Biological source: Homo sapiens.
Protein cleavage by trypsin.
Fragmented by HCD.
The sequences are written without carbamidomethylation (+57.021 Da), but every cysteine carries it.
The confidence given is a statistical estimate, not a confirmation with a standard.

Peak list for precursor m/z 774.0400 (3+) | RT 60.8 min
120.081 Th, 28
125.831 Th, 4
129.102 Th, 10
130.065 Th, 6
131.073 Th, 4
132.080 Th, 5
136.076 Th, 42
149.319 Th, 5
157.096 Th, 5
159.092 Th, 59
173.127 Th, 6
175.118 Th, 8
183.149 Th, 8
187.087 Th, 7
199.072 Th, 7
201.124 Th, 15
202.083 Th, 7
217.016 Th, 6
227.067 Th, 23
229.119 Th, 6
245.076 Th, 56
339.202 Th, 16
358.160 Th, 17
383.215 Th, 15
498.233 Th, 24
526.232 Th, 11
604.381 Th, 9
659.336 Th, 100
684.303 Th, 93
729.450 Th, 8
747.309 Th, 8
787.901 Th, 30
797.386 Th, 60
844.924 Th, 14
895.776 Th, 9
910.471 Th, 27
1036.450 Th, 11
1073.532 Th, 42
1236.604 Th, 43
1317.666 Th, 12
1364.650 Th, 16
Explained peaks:
175.118	y1 +R
383.215	y3 +AH
684.303	y6 +GED
797.386	y7 +L
910.471	y8 +L
1073.532	y9 +Y
1236.604	y10 +Y
1364.650	y11 +Q
787.901	y13++ +PL
844.924	y14++ +N
245.076	b2 +ED
358.160	b3 +L
227.067	b2-H2O
526.232	b4-H2O
201.124	internal DL-CO
202.083	internal SN
229.119	internal DL
339.202	internal PLQ
136.076	immonium Y
159.092	immonium W
Suggested sequence: EDLWSNPLQYYLLGEDAHR as its M+1 isotope (90%)
Mods: none
Elemental formula: C105H151N27O33
Intensity explained: 68%
Bond coverage: 12 of 18
Species: Homo sapiens
Observed mass: 2319.098 Da (M+1 peak)
Order taken from the database: E1-D2, W4-S5, P7-L8, G14-D16, A17-H18